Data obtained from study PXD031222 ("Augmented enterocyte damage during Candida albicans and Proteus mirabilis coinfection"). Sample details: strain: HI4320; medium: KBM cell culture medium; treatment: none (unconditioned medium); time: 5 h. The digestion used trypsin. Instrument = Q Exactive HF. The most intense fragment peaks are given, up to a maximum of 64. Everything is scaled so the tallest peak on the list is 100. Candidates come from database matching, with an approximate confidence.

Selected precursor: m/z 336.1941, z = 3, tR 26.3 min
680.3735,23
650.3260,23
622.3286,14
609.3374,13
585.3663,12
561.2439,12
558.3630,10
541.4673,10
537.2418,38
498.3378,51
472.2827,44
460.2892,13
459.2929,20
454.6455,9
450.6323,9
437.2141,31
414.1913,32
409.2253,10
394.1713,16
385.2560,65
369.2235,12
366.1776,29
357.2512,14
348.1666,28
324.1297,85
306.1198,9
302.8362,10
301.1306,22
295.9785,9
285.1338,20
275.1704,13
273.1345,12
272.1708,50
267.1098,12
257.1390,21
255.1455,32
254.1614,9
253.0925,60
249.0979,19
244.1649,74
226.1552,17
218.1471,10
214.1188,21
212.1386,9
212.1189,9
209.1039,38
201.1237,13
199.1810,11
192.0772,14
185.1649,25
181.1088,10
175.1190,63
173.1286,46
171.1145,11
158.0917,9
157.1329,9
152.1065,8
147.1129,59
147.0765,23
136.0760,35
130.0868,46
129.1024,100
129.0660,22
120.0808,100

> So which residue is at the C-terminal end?
Lysine, K.

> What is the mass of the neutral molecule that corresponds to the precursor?
That works out to 1005.560 Da: (m/z − 1.00728) × 3.

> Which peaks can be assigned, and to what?
147.1129: y1 +K | 244.1649: y2 +P | 357.2512: y3 +L | 472.2827: y4 +D | 609.3374: y5 +H | 680.3735: y6 +A | 171.1145: b2 +IG | 650.3260: b7 | 129.1024: y1-H2O | 130.0868: y1-NH3 | 226.1552: y2-H2O | 622.3286: a7

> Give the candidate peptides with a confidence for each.
IGGVAHDLPK (99%)

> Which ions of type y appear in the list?
y1, y2, y3, y4, y5 and y6.

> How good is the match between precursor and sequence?
The error is -0.3 ppm, given a calculated m/z of 336.1942.